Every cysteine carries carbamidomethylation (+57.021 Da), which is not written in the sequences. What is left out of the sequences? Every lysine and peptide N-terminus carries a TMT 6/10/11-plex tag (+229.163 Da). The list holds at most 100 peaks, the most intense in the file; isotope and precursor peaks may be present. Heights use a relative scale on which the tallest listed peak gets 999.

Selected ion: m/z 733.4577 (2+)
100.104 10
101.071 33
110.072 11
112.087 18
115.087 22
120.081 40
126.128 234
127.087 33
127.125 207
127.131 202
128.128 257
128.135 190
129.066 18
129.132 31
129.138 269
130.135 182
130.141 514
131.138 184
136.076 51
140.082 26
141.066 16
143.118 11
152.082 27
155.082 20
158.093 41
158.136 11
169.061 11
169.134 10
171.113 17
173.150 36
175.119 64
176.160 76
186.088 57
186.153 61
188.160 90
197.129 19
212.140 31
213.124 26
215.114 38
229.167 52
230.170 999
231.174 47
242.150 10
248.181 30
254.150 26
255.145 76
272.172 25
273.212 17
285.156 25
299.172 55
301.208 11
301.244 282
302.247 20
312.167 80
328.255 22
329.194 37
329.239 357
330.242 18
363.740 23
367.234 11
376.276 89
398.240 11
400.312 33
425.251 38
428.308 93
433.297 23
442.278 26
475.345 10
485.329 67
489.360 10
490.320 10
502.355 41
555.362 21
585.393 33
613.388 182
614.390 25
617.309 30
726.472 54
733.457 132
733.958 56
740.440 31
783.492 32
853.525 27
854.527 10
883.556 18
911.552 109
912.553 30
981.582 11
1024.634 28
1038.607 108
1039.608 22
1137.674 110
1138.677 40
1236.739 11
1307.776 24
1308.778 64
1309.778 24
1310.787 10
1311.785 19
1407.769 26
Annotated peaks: 101.071 imm(Q), 112.087 imm(R-NH3), 126.128 tag reporter, 127.087 internal-GP-CO, 127.125 tag reporter, 127.131 tag reporter, 128.128 tag reporter, 128.135 tag reporter, 129.132 tag reporter, 129.138 tag reporter, 130.135 tag reporter, 130.141 tag reporter, 131.138 tag reporter, 143.118 internal-LG-CO, 155.082 internal-GP, 158.093 y1-NH3, 171.113 internal-LG, 175.119 y1, 186.088 internal-GQ, 230.170 intact tag, 231.174 intact tag isotope, 242.150 internal-QL, 255.145 y2-NH3, 272.172 y2, 285.156 internal-VGQ, 299.172 internal-GQL, 301.244 a1, 302.247 a1 isotope, 312.167 y3-NH3, 329.194 y3, 329.239 b1, 330.242 b1 isotope, 398.240 internal-VGQL, 400.312 a2, 425.251 y4-NH3, 428.308 b2, 442.278 y4, 485.329 b3, 555.362 y5, 585.393 a4, 613.388 b4, 614.390 b4 isotope, 726.472 b5, 733.457 precursor++, 733.958 precursor++ isotope, 740.440 y7, 783.492 b6, 853.525 y8, 854.527 y8 isotope, 883.556 a7, 911.552 b7, 912.553 b7 isotope, 981.582 y9, 1024.634 b8, 1038.607 y10, 1039.608 y10 isotope, 1137.674 y11, 1138.677 y11 isotope
Best hit: VVGQLGQILGPR 0.99
Mods: only the fixed ones | Share of listed intensity explained: 83% | Bond coverage: 11 of 11 | Neutral mass: 1464.901 Da

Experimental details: The proteins were cleaved with trypsin. Mass spectrometer Q Exactive HF, fragmentation HCD.